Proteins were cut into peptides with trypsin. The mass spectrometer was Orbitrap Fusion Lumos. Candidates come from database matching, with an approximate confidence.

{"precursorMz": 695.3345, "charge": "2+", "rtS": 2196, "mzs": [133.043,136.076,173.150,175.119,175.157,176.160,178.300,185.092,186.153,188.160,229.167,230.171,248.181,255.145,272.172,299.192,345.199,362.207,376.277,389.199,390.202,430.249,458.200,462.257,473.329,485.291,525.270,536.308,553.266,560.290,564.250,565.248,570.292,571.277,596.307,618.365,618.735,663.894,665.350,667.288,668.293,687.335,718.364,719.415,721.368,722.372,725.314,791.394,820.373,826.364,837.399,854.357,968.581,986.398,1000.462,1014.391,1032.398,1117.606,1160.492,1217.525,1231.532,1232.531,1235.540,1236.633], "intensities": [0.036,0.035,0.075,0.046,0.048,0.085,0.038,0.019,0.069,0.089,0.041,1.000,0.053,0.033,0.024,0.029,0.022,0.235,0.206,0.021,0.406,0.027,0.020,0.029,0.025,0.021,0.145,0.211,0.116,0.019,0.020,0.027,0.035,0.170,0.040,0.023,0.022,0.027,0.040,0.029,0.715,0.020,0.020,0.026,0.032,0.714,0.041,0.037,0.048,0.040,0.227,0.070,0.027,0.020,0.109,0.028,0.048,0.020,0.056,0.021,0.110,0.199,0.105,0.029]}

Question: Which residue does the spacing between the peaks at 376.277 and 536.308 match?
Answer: Observed 160.031, residue mass 160.031, matched to cysteine (C) with carbamidomethylation.

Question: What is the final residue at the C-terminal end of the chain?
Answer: Lysine, i.e. K.

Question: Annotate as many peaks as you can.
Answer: 230.171 intact tag, 668.293 b3, 722.372 y4, 390.202 b1, 362.207 a1, 837.399 y5, 536.308 y2, 376.277 y1, 525.270 a2, 553.266 b2, 1000.462 y6, 854.357 b5, 820.373 y5-NH3, 725.314 b4, 826.364 a5, 665.350 y3, 133.043 C(cam) immonium, 136.076 Y immonium, 1014.391 b6, 986.398 a6

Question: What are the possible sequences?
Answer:
  [+229.1629]-C[+57.0215]YN[+0.9840]GEC[+57.0215]K[+229.1629] | confident

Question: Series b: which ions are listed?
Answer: b1, b2, b3, b4, b5 and b6.

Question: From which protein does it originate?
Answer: Disintegrin and metalloproteinase domain-containing protein 23 (Adam23, Q9R1V7), residues 596 to 602.

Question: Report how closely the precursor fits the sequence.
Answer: Theoretical m/z 695.3308; mass error +5.3 ppm.

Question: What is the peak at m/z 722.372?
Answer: Peak at m/z 722.372, assigned y4: the last 4 residues (GECK), charge 1+.